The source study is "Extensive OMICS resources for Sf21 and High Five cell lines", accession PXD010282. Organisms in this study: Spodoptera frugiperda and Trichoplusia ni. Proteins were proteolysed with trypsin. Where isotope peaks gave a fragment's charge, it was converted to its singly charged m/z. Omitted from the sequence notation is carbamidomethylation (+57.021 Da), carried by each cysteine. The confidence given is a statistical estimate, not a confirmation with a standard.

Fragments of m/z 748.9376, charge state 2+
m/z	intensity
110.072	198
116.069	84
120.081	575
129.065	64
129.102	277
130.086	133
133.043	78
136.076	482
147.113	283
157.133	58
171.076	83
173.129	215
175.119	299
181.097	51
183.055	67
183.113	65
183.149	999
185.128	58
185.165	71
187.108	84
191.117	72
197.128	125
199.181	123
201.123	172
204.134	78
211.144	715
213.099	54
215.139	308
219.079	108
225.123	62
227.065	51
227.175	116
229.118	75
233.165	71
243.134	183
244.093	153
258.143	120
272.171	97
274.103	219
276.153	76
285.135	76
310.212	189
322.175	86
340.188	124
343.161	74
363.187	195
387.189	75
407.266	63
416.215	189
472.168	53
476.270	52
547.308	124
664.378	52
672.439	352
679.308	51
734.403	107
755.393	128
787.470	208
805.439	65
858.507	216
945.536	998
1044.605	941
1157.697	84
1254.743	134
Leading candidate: ELPIVSADSALLLR, probability 0.99
Mass error: -0.2 ppm; Matched intensity: 39%; Cleavages seen: 8 of 13; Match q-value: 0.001; Residues the ladder does not order: E1-L2, S9-L13
Ions assigned:
110.072	198	n/a
116.069	84	n/a
120.081	575	n/a
129.065	64	n/a
129.102	277	n/a
130.086	133	n/a
133.043	78	n/a
136.076	482	n/a
147.113	283	n/a
157.133	58	n/a
171.076	83	n/a
173.129	215	n/a
175.119	299	y1
181.097	51	n/a
183.055	67	n/a
183.113	65	n/a
183.149	999	n/a
185.128	58	n/a
185.165	71	n/a
187.108	84	n/a
191.117	72	n/a
197.128	125	n/a
199.181	123	n/a
201.123	172	n/a
204.134	78	n/a
211.144	715	n/a
213.099	54	n/a
215.139	308	a2
219.079	108	n/a
225.123	62	b2-H2O
227.065	51	n/a
227.175	116	n/a
229.118	75	n/a
233.165	71	n/a
243.134	183	b2
244.093	153	n/a
258.143	120	int(VSA)
272.171	97	n/a
274.103	219	int(SAD)
276.153	76	n/a
285.135	76	n/a
310.212	189	int(PIV)
322.175	86	b3-H2O
340.188	124	b3
343.161	74	n/a
363.187	195	n/a
387.189	75	int(DSAL)
407.266	63	n/a
416.215	189	n/a
472.168	53	n/a
476.270	52	n/a
547.308	124	n/a
664.378	52	n/a
672.439	352	y6
679.308	51	n/a
734.403	107	n/a
755.393	128	n/a
787.470	208	y7
805.439	65	n/a
858.507	216	y8
945.536	998	y9
1044.605	941	y10
1157.697	84	y11
1254.743	134	y12